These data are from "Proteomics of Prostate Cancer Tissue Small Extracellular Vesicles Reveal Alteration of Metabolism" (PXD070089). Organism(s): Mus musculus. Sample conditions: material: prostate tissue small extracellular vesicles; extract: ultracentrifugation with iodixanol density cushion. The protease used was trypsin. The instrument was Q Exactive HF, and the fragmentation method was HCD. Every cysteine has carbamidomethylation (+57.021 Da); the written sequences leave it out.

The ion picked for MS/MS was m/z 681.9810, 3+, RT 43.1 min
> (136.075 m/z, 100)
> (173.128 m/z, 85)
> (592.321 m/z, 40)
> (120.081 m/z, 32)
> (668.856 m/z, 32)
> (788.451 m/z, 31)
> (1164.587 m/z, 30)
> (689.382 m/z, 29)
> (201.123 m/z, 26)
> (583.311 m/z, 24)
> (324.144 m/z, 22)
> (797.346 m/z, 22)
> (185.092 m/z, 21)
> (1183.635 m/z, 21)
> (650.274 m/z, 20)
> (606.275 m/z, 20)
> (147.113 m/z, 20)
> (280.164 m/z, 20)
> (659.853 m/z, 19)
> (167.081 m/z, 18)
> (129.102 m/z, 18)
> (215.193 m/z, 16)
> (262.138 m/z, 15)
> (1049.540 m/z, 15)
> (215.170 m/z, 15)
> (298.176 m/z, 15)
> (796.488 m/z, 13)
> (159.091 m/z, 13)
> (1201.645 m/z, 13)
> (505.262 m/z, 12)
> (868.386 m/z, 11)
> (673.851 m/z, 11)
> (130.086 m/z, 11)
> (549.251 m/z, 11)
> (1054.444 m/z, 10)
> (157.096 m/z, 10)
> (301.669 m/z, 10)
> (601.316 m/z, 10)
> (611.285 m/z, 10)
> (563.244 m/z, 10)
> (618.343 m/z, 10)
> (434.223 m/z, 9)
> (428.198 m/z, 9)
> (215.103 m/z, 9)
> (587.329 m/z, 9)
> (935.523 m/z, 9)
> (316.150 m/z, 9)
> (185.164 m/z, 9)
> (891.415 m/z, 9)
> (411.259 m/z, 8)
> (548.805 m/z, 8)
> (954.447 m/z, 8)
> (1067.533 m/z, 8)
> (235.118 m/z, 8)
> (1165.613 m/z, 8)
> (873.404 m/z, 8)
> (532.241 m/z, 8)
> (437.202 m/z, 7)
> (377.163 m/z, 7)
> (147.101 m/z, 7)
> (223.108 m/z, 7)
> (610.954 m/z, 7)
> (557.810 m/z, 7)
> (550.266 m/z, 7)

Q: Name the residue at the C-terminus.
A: Lysine [K].

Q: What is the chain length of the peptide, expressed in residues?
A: A total of 18 residues.

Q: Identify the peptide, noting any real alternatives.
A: HWPQGPSTVDAAFSWDDK (99%)

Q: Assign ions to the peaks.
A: 120.081 F immonium, 129.102 y(1)-18, 130.086 y(1)-17, 147.113 y(1), 159.091 W immonium, 262.138 y(2), 316.150 int. TVD, 324.144 b(2), 377.163 y(3), 437.202 b(8)-18(2+), 549.251 b(4), 563.244 y(4), 606.275 b(5), 650.274 y(5), 797.346 y(6), 868.386 y(7), 873.404 b(8)-18, 891.415 b(8), 1054.444 y(9)

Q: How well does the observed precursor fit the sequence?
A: The expected m/z is 681.9780, making the error +4.4 ppm.